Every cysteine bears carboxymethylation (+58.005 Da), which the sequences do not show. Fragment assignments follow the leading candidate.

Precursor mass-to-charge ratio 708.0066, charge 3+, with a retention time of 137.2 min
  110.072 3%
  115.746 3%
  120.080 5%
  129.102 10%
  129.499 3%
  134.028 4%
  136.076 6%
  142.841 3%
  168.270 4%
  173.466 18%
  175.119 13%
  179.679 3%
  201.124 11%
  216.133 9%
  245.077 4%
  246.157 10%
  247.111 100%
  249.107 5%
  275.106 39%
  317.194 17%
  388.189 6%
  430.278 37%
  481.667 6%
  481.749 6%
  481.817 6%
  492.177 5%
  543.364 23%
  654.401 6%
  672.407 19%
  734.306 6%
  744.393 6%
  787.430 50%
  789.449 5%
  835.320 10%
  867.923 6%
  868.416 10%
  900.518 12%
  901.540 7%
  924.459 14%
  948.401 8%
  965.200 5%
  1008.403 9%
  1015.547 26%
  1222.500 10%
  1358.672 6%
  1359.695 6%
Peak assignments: 175.12 = y1 +R | 246.16 = y2 +A | 317.19 = y3 +A | 430.28 = y4 +L | 543.36 = y5 +L | 672.41 = y6 +E | 787.43 = y7 +D | 900.52 = y8 +L | 1015.55 = y9 +D | 1358.67 = y12 +DEV | 867.92 = y15(2+) +CSK | 924.46 = y16(2+) +L | 275.11 = b2 +CI | 388.19 = b3 +L | 1008.40 = b8 | 1222.50 = b10 +VD | 654.40 = y6-H2O | 134.03 = a1 | 247.11 = a2 | 216.13 = internal SK | 245.08 = internal DE | 492.18 = internal CSKD
Peptide call: CILCSKDEVDLDELLAAR
Confidence: 99%
Chemical formula: C88H148N22O34S2
Error: +0.5 ppm
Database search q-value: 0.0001
Measured neutral mass: 2120.998 Da

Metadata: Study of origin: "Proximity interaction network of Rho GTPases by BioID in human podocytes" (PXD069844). Sample source (organism): Homo sapiens. Sample conditions: material: immortalized podocytes, streptavidin pulldown. Digestion: trypsin. What were the spectra measured on? Orbitrap Fusion.